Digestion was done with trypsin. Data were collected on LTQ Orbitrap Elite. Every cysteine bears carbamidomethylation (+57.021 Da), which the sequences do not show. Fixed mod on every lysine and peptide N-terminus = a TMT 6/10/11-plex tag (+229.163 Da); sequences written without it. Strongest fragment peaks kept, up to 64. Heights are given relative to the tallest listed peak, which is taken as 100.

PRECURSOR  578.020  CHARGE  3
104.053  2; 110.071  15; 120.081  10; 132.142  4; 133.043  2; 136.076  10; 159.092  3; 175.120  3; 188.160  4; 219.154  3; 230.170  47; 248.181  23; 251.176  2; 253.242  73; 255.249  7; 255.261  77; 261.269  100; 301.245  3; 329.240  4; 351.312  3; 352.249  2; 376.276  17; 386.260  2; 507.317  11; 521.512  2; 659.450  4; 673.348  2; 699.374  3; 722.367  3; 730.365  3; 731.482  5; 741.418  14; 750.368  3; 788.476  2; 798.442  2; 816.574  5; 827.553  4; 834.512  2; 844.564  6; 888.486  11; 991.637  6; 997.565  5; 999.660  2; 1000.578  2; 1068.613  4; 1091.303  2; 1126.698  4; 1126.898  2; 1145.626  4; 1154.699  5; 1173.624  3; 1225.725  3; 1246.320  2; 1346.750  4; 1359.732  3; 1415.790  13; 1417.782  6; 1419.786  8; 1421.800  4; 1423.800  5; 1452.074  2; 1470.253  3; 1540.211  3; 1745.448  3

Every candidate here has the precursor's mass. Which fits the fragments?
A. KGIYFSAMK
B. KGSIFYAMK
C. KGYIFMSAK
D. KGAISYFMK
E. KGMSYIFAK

Candidate B, KGSIFYAMK. Matches (b and y ions) = 5 for A, 10 for B, 2 for C, 4 for D and 2 for E.

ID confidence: near certain, 99%
Fragment annotation: 104.053 -> imm. M, 120.081 -> imm. F, 136.076 -> imm. Y, 230.170 -> cleaved tag, 376.276 -> y1, 507.317 -> y2, 731.482 -> b3, 741.418 -> y4, 816.574 -> a4, 844.564 -> b4, 888.486 -> y5, 991.637 -> b5, 1126.698 -> a6, 1145.626 -> y8, 1154.699 -> b6, 1225.725 -> b7